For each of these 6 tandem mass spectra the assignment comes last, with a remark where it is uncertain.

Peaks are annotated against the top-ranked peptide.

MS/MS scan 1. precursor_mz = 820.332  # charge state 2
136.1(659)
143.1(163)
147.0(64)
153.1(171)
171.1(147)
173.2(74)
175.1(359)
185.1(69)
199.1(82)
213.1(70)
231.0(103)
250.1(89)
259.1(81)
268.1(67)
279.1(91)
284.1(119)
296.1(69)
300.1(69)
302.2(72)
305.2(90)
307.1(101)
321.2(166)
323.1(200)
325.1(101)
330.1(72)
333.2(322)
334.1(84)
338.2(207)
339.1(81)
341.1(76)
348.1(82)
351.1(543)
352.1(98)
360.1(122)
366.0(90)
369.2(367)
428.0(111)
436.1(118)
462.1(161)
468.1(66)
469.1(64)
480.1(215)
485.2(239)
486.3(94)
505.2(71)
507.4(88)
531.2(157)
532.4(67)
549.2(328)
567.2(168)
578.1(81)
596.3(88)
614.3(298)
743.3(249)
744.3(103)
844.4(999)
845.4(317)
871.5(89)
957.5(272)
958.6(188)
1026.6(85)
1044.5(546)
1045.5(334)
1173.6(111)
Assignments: 175.1 (y1), 338.2 (y2), 485.2 (y3), 614.3 (y4), 743.3 (y5), 844.4 (y6), 957.5 (y7), 1044.5 (y8), 1173.6 (y9), 199.1 (b2), 366.0 (b3), 321.2 (y2-17), 468.1 (y3-17), 268.1 (b3-98), 348.1 (b3-18), 369.2 (b4-98), 578.1 (b5-18), 171.1 (a2), 596.3 (y4-18 or b5), 136.1 (Imm-Y), 486.3 (y3 13C), 744.3 (y5 13C), 845.4 (y6 13C), 958.6 (y7 13C), 1045.5 (y8 13C)
Best candidate: [Ammonia-loss]-QSS[Phospho]TESITEEFYR (0.70); else [Ammonia-loss]-QS[Phospho]STESITEEFYR (0.25)

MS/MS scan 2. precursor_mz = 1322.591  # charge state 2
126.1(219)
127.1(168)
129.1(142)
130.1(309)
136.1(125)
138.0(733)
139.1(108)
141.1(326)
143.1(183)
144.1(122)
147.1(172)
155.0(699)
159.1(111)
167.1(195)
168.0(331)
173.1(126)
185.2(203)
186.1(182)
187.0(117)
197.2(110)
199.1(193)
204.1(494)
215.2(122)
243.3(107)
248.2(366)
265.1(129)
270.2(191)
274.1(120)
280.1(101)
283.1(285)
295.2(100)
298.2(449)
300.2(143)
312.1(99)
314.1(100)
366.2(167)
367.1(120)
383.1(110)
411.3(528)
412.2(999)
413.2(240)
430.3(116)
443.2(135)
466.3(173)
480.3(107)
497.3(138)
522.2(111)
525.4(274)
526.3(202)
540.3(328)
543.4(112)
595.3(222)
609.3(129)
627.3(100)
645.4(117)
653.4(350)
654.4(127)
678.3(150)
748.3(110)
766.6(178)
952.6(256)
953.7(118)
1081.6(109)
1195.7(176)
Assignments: 147.1 (y1), 248.2 (y2), 411.3 (y3), 540.3 (y4), 653.4 (y5), 766.6 (y6), 952.6 (y8), 1081.6 (y9), 1195.7 (y10), 298.2 (b2), 412.2 (b3), 525.4 (b4), 129.1 (y1-18), 130.1 (y1-17), 280.1 (b2-18), 609.3 (b5-17), 270.2 (a2), 497.3 (a4), 136.1 (Imm-Y), 159.1 (Imm-W), 413.2 (b3 13C), 654.4 (y5 13C), 953.7 (y8 13C)
Best candidate: [Gln->pyro-Glu]-QWNLTS[Phospho]PSEETLNEGEILEYTK (0.50); else [Gln->pyro-Glu]-QWNLTSPS[Phospho]EETLNEGEILEYTK (0.20); else [Gln->pyro-Glu]-QWNLTSPSEET[Phospho]LNEGEILEYTK (0.20); else [Gln->pyro-Glu]-QWNLT[Phospho]SPSEETLNEGEILEYTK (0.05)

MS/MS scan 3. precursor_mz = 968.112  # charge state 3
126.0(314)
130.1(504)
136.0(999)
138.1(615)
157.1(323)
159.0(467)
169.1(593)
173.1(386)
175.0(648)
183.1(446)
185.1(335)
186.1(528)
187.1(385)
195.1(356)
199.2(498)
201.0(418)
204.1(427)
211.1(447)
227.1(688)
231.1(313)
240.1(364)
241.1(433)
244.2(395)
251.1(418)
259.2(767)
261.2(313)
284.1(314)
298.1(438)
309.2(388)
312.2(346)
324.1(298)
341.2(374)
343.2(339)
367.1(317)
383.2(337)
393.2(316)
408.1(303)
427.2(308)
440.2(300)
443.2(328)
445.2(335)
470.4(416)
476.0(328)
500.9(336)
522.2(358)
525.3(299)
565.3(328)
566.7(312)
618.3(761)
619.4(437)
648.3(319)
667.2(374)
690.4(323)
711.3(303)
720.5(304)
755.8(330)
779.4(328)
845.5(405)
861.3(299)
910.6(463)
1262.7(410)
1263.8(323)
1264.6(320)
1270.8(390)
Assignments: none made
Best candidate: unassigned

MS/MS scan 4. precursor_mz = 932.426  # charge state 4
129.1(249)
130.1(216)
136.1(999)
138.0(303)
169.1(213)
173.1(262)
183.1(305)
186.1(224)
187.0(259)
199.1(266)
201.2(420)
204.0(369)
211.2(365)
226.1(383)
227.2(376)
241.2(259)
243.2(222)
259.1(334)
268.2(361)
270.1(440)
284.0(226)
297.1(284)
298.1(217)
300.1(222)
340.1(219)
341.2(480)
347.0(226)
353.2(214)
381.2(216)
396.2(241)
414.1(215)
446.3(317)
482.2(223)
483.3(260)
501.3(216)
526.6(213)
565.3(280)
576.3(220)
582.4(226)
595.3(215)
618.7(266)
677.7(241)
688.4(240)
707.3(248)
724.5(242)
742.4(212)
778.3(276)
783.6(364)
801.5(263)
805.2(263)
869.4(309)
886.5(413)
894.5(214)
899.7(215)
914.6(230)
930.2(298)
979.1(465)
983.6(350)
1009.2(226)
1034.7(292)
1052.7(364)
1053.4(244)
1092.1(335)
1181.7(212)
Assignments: none made
Best candidate: unassigned

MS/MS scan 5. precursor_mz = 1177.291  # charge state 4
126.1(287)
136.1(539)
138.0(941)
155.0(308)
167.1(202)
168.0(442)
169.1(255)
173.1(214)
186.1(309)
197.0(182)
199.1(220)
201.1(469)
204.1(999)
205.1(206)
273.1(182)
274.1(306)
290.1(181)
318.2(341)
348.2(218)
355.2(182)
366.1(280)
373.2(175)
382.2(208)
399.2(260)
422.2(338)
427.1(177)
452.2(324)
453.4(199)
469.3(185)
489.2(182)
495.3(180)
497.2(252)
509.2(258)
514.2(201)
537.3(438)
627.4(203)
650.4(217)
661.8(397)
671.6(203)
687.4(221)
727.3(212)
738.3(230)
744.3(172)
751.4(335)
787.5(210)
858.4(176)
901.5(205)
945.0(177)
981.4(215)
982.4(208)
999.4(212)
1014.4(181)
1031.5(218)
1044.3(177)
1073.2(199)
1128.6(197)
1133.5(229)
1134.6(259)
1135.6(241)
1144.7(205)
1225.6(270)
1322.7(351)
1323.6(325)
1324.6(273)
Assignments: none made
Best candidate: no reliable match

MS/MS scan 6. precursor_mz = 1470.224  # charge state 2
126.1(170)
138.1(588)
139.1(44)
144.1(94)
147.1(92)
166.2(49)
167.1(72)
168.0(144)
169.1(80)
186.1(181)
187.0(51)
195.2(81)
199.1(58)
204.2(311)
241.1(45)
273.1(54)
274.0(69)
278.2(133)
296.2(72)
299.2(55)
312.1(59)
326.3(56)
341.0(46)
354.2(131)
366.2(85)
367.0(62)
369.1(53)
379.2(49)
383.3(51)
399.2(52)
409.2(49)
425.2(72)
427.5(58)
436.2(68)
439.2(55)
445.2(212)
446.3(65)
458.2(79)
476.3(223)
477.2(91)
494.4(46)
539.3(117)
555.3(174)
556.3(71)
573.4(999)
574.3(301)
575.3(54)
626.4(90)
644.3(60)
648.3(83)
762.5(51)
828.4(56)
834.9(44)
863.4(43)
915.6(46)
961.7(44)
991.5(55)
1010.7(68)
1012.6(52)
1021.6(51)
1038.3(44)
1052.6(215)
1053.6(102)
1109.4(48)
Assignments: none made
Best candidate: none found

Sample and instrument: The specimen is from Mus musculus. Data acquired on Orbitrap Fusion Lumos. Fragments were measured at unit resolution, so match them within 0.5 m/z.